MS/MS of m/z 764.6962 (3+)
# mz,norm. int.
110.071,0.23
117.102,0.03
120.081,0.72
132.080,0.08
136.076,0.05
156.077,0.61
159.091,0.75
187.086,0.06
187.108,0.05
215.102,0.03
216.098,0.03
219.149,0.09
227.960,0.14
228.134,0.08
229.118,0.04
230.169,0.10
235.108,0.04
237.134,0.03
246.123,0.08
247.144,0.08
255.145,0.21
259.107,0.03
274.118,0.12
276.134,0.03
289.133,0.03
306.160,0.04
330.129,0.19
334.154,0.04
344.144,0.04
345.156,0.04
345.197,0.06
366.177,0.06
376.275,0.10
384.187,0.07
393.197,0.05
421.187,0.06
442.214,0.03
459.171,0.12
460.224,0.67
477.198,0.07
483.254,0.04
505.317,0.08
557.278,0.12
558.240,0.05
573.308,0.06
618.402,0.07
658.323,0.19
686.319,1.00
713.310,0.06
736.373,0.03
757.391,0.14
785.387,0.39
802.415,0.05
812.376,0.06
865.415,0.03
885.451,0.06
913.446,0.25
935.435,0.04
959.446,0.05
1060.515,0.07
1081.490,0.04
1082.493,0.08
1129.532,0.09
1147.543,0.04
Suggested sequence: (tmt)-DDPEVQFSWFVDDVEVH
Confidence in the match: confident
Formula: C102[13C]4H147N22[15N]O34
Calculated monoisotopic mass: 2291.0585 Da
Error: +3.6 ppm
Matched intensity: 86%
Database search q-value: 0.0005
Specificity: one end was not made by the enzyme
Annotated peaks: 110.071 (imm. H) | 120.081 (imm. F) | 156.077 (y1) | 159.091 (imm. W) | 187.108 (internal VD-CO) | 215.102 (internal VD) | 219.149 (internal FV-CO) | 228.134 (internal VQ) | 229.118 (internal EV) | 230.169 (intact tag) | 235.108 (internal FS) | 237.134 (y2-H2O) | 246.123 (internal SW-CO) | 247.144 (internal FV) | 255.145 (y2) | 274.118 (internal SW) | 276.134 (internal QF) | 306.160 (internal WF-CO) | 330.129 (internal VDD) | 334.154 (internal WF) | 344.144 (internal DVE) | 345.197 (b1) | 366.177 (y3-H2O) | 384.187 (y3) | 421.187 (internal FSW) | 442.214 (b2-H2O) | 459.171 (internal DDVE) | 460.224 (b2) | 477.198 (internal FVDD) | 483.254 (y4) | 557.278 (b3) | 658.323 (a4) | 686.319 (b4) | 713.310 (y6) | 757.391 (a5) | 785.387 (b5) | 812.376 (y7) | 885.451 (a6) | 913.446 (b6) | 959.446 (y8) | 1060.515 (b7) | 1129.532 (b8-H2O) | 1147.543 (b8)

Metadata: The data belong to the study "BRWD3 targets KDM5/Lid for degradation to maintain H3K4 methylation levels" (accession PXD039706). The origin of the sample is Drosophila melanogaster. The digest was prepared with trypsin. MS instrument: Orbitrap Fusion | fragmentation: HCD.